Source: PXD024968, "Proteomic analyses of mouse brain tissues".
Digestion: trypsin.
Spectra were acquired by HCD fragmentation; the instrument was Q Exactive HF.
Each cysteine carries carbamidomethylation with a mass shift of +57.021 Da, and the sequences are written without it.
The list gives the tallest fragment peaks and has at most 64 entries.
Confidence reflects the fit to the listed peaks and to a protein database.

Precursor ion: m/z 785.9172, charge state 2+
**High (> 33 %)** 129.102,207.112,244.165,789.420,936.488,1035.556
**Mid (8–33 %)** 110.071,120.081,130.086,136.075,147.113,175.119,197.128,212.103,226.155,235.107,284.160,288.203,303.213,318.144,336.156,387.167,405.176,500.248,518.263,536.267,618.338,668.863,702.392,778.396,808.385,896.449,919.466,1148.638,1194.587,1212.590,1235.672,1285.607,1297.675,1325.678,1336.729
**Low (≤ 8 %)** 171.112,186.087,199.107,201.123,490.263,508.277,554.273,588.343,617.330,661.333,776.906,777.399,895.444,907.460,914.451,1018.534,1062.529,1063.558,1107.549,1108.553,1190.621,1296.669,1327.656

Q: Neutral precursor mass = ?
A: The m/z less the proton mass (1.00728), all multiplied by 2, is 1569.820 Da.

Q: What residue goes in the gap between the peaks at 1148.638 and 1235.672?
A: Measured gap 87.034 versus residue mass 87.032: a match to serine (S).

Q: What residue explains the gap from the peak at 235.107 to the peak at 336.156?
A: For a gap of 101.049, the match is threonine (T), with residue mass 101.048.

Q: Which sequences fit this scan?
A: SFTSLVFSNGVERK
Match probability: 0.99

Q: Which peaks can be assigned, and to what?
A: 120.08: imm(F), 129.10: y1-H2O, 130.09: y1-NH3, 147.11: y1, 201.12: int SL, 207.11: a2, 235.11: b2, 303.21: y2, 318.14: b3-H2O, 336.16: b3, 405.18: b4-H2O, 508.28: a5, 518.26: b5-H2O, 536.27: b5, 588.34: y5, 617.33: b6-H2O, 618.34: y11^2, 668.86: y12^2, 702.39: y6, 776.91: precursor-H2O^2, 777.40: precursor-NH3^2, 789.42: y7, 919.47: y8-NH3, 936.49: y8, 1018.53: y9-NH3, 1035.56: y9, 1148.64: y10, 1235.67: y11, 1336.73: y12

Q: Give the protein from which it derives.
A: Titin (Ttn, A2ASS6), residues 32870 to 32883.

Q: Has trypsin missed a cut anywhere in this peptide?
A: missed=1; after R13.

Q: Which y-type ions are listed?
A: y1, y2, y5, y6, y7, y8, y9, y10, y11 and y12.